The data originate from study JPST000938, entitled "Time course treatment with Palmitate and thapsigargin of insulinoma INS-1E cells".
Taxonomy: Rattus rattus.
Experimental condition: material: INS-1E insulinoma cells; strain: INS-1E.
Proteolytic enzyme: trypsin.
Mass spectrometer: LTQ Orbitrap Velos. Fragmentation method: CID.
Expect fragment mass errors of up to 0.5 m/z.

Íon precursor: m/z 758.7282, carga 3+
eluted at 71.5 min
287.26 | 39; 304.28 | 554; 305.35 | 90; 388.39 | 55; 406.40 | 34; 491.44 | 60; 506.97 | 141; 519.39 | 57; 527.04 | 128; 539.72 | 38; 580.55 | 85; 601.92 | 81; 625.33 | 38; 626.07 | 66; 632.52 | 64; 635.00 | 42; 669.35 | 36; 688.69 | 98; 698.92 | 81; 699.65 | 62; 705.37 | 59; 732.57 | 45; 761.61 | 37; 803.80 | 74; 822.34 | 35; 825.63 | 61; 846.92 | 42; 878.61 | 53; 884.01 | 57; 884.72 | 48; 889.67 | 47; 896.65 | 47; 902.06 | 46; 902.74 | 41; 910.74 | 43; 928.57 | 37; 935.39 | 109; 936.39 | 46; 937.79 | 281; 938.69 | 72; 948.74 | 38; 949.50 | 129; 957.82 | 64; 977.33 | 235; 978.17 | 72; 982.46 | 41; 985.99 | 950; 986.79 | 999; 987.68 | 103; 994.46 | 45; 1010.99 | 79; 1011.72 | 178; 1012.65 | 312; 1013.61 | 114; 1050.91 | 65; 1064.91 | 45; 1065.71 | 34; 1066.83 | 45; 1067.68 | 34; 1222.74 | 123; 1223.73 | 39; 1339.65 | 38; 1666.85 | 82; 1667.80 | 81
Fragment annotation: 304.28 [y2] | 406.40 [b1] | 491.44 [a2] | 519.39 [b2] | 527.04 [y8++] | 632.52 [b3] | 669.35 [y5] | 761.61 [b4] | 846.92 [b12++] | 878.61 [y14++] | 889.67 [b5] | 928.57 [b13++] | 935.39 [y15++] | 985.99 [b14++] | 1222.74 [b8] | 1223.73 [b8 iso1]
Leading candidate: (+304.21)-TLLEQFADRNLSYDER [confident, 99%]
PTMs: an iTRAQ 8-plex tag on the N-terminus
Monoisotopic mass: 2273.1595 Da
Mass error: +1.4 ppm
Explained intensity: 34%
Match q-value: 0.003
From protein: Ubiquitin carboxyl-terminal hydrolase 28 (Usp28, D3ZJ96)